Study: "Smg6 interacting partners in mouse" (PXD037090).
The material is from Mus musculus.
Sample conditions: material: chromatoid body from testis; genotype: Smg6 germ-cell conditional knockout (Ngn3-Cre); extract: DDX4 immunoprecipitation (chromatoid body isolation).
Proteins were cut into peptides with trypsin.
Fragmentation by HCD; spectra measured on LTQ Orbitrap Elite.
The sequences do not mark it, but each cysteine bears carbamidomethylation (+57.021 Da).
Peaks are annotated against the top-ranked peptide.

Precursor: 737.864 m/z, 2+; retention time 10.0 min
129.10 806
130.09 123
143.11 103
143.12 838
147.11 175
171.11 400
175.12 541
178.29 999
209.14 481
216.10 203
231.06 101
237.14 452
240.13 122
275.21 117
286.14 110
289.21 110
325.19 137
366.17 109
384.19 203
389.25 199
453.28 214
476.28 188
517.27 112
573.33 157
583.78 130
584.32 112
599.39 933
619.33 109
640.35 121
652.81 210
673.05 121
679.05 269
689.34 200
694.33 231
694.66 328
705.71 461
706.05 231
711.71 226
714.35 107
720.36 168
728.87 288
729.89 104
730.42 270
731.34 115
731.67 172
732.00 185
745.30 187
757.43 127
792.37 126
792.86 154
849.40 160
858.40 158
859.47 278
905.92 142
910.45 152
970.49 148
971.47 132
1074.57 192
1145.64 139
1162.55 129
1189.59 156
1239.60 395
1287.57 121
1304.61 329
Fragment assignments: 129.10 -> y1-H2O+, 130.09 -> y1-NH3+, 143.12 -> a2+, 147.11 -> y1+, 171.11 -> b2+, 275.21 -> y2+, 286.14 -> b3+, 389.25 -> y3+, 453.28 -> internal PLNK, 599.39 -> y5+, 652.81 -> y11++, 728.87 -> precursor-H2O++, 730.42 -> y6+, 745.30 -> b7+, 859.47 -> y7+, 970.49 -> y8-NH3+, 1074.57 -> y9+, 1189.59 -> y10+, 1287.57 -> y11-NH3+, 1304.61 -> y11+
Rank 1: AVDDSQEMPLNKK (99%)
Modified residues: none | Molecular formula: C61H103N17O23S | Monoisotopic mass: 1473.7133 Da | Intensity explained: 40% | Backbone bonds with an ion: 9 of 12 | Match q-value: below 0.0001 | Protein: THO complex subunit 2 (Thoc2l, E9Q5E2) | Taxon: Mus musculus | Precursor neutral mass: 1473.713 Da | Stretches of unproven order: A1-V2, S5-Q6, P9-L10